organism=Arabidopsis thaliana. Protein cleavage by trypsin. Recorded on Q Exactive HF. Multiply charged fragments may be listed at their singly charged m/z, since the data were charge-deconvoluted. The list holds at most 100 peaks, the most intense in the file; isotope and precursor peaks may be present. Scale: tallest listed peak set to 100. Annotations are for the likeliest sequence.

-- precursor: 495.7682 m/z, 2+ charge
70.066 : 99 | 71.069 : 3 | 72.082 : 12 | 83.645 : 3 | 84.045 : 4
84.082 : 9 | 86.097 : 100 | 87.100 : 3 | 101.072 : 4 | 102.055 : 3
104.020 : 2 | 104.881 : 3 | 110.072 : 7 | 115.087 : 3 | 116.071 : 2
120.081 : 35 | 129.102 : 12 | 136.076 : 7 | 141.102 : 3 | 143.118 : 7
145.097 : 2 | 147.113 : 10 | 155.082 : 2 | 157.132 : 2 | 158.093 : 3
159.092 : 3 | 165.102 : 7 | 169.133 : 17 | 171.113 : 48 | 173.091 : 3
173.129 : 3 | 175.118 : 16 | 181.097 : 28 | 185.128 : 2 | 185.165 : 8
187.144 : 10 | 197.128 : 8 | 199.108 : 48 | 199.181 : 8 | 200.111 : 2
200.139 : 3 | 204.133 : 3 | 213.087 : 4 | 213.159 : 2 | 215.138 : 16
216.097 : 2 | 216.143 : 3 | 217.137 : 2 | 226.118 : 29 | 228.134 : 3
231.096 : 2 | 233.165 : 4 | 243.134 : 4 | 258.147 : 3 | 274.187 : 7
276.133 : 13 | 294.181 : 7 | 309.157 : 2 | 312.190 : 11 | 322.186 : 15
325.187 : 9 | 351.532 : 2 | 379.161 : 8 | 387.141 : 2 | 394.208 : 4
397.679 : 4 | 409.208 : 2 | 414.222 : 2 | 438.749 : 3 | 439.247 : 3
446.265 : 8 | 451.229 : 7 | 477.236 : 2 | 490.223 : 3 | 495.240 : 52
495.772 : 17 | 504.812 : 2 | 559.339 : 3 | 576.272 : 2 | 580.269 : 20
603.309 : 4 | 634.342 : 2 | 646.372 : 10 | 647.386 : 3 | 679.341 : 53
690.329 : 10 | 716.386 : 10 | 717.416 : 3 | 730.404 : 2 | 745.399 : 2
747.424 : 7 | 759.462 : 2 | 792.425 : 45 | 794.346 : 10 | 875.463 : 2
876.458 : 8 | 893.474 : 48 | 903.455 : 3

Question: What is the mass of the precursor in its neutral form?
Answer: Using (m/z − 1.00728) × 2, the mass is 989.522 Da.

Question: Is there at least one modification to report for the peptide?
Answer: None to report.

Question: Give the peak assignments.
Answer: 175.118 (y1), 322.186 (y2), 451.229 (y3), 580.269 (y4), 679.341 (y5), 792.425 (y6), 893.474 (y7), 199.108 (b2), 312.190 (b3), 158.093 (y1-NH3), 875.463 (y7-H2O), 181.097 (b2-H2O), 294.181 (b3-H2O), 171.113 (a2), 185.165 (int IV-CO), 187.144 (int TI-CO), 197.128 (int TI-H2O), 213.159 (int IV), 215.138 (int TI), 70.066 (Imm-P), 72.082 (Imm-V), 84.045 (Imm-E-H2O), 86.097 (Imm-L/I), 102.055 (Imm-E), 120.081 (Imm-F), 71.069 (Imm-P 13C), 87.100 (Imm-L/I 13C), 200.111 (b2 13C), 216.143 (int TI 13C)

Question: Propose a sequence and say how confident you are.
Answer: PTIVEEFR, 0.99

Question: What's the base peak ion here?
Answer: m/z 86.097 is Imm-L/I: the immonium ion of leucine or isoleucine.

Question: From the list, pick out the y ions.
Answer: y1, y2, y3, y4, y5, y6 and y7.

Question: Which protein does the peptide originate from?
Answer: Nuclear pore complex protein NUP50A (NUP50A, Q9C829), residues 398 to 405; it is shared, with other genes numbering 2.